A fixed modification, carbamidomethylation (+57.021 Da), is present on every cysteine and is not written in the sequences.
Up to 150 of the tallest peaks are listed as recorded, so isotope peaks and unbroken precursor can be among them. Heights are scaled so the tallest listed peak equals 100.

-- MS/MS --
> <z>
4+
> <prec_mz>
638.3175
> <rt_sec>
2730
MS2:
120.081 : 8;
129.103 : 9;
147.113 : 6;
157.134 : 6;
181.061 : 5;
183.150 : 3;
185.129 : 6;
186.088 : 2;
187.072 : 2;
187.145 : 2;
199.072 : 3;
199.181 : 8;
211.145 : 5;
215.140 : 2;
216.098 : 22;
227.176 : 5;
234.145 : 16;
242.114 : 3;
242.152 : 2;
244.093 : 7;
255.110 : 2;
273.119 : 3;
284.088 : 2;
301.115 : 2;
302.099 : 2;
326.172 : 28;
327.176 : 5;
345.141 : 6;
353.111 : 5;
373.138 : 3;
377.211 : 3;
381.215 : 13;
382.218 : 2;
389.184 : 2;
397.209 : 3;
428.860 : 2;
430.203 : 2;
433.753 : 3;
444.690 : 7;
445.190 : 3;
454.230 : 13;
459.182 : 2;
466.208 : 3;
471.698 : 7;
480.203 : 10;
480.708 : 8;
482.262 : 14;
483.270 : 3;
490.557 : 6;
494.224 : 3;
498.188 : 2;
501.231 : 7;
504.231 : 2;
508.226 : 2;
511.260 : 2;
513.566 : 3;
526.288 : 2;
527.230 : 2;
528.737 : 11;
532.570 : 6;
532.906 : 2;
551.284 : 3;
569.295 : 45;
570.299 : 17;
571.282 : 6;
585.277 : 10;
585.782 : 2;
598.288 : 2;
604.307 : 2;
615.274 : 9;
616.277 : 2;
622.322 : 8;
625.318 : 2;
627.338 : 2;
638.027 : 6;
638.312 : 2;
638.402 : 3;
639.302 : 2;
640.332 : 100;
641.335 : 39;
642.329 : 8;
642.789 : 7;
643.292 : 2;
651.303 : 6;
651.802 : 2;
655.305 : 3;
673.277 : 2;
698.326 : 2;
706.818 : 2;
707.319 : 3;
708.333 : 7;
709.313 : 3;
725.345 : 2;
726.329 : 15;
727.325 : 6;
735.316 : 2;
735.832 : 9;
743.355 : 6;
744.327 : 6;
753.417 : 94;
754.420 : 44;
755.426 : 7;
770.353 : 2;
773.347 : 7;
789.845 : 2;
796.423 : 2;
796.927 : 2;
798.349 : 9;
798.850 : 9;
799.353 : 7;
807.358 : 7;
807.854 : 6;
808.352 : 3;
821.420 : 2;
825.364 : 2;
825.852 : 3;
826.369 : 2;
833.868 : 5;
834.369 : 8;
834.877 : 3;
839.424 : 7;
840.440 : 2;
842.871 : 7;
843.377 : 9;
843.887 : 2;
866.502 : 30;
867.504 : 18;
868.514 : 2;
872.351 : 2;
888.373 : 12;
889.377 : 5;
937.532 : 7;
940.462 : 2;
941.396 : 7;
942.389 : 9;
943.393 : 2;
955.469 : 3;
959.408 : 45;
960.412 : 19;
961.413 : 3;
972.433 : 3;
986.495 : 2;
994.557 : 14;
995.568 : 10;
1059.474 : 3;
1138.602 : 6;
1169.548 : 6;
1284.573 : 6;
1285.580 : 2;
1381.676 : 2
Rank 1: SQENKGEDAPLDQGSGAILASTFSK (secure, 99%)
Formula: C107H172N30O42
Calculated mass: 2549.2245 Da
Bonds covered: 20 of 24
From protein: tRNA (guanine-N(7)-)-methyltransferase non-catalytic subunit WDR4 (WDR4, P57081)
Position in protein: 47-71
Ions assigned:
| m/z | ion |
|---|---|
| 120.081 | imm F |
| 129.103 | y1-H2O |
| 147.113 | y1 |
| 157.134 | int(AI-CO) |
| 183.150 | int(PL-CO) |
| 185.129 | int(AI) |
| 186.088 | int(QG) |
| 187.072 | int(GE) |
| 199.072 | b2-NH3 |
| 199.181 | int(IL-CO) |
| 211.145 | int(PL) |
| 216.098 | b2 |
| 227.176 | int(IL) |
| 234.145 | y2 |
| 242.152 | int(GAI) |
| 244.093 | int(EN) |
| 255.110 | int(QGS-H2O) |
| 273.119 | int(QGS) |
| 284.088 | int(GED-H2O) |
| 301.115 | int(DQG) |
| 302.099 | int(GED) |
| 326.172 | int(PLD) |
| 327.176 | int(PLD) iso1 |
| 345.141 | b3 |
| 373.138 | int(GEDA) |
| 377.211 | y7++ |
| 381.215 | y3 |
| 382.218 | y3 iso1 |
| 397.209 | int(DAPL) |
| 433.753 | y8++ |
| 444.690 | b8++ |
| 445.190 | b8++ iso1 |
| 454.230 | int(PLDQ) |
| 459.182 | b4 |
| 471.698 | b9-NH3++ |
| 480.203 | b9++ |
| 480.708 | b9++ iso1 |
| 482.262 | y4 |
| 483.270 | y4 iso1 |
| 528.737 | b10++ |
| 551.284 | y5-H2O |
| 569.295 | y5 |
| 570.299 | y5 iso1 |
| 585.277 | b11++ |
| 585.782 | b11++ iso1 |
| 598.288 | int(PLDQGS) |
| 622.322 | y6-H2O |
| 638.312 | precursor++++ |
| 640.332 | y6 |
| 641.335 | y6 iso1 |
| 642.789 | b12++ |
| 643.292 | b12++ iso1 |
| 706.818 | b13++ |
| 707.319 | b13++ iso1 |
| 726.329 | b14-H2O++ |
| 753.417 | y7 |
| 754.420 | y7 iso1 |
| 755.426 | y7 iso2 |
| 773.347 | b7 |
| 796.423 | y16++ |
| 796.927 | y16++ iso1 |
| 798.349 | b16-H2O++ |
| 798.850 | b16-H2O++ iso1 |
| 799.353 | b16-H2O++ iso2 |
| 807.358 | b16++ |
| 807.854 | b16++ iso1 |
| 808.352 | b16++ iso2 |
| 833.868 | b17-H2O++ |
| 834.369 | b17-NH3++ |
| 834.877 | b17-NH3++ iso1 |
| 842.871 | b17++ |
| 843.377 | b17++ iso1 |
| 866.502 | y8 |
| 867.504 | y8 iso1 |
| 868.514 | y8 iso2 |
| 888.373 | b8 |
| 889.377 | b8 iso1 |
| 937.532 | y9 |
| 941.396 | b9-H2O |
| 942.389 | b9-NH3 |
| 943.393 | b9-NH3 iso1 |
| 959.408 | b9 |
| 960.412 | b9 iso1 |
| 961.413 | b9 iso2 |
| 994.557 | y10 |
| 995.568 | y10 iso1 |
| 1169.548 | b11 |
| 1284.573 | b12 |
| 1285.580 | b12 iso1 |

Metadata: Taxon: Homo sapiens. The digestion used trypsin. The peptide ions were fragmented by HCD.